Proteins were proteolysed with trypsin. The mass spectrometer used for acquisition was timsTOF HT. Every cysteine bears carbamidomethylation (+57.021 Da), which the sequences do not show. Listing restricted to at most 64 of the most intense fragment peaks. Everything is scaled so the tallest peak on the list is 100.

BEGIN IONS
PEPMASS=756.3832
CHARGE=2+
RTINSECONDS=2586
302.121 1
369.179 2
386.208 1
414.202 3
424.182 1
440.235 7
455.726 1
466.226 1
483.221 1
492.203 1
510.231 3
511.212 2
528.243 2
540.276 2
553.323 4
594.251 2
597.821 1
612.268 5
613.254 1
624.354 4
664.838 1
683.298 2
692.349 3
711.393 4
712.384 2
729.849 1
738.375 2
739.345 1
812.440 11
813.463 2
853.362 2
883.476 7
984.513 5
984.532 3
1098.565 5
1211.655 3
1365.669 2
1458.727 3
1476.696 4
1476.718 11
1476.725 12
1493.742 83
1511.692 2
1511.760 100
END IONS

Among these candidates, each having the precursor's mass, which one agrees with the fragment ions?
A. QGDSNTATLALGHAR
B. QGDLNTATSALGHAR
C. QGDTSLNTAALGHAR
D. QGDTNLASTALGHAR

Answer: B
The counts of b and y ions that match are 5 for A, 12 for B, 5 for C and 7 for D.

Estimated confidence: firm
Annotated peaks:
mz,ion
414.202,b4
440.235,y4
510.231,b5-H2O
511.212,b5-NH3
528.243,b5
553.323,y5
597.821,y12-NH3^2+
612.268,b6-NH3
624.354,y6
683.298,b7-NH3
692.349,y14^2+
711.393,y7
812.440,y8
883.476,y9
984.513,y10
1098.565,y11
1211.655,y12
1365.669,y14-H2O
1511.760,precursor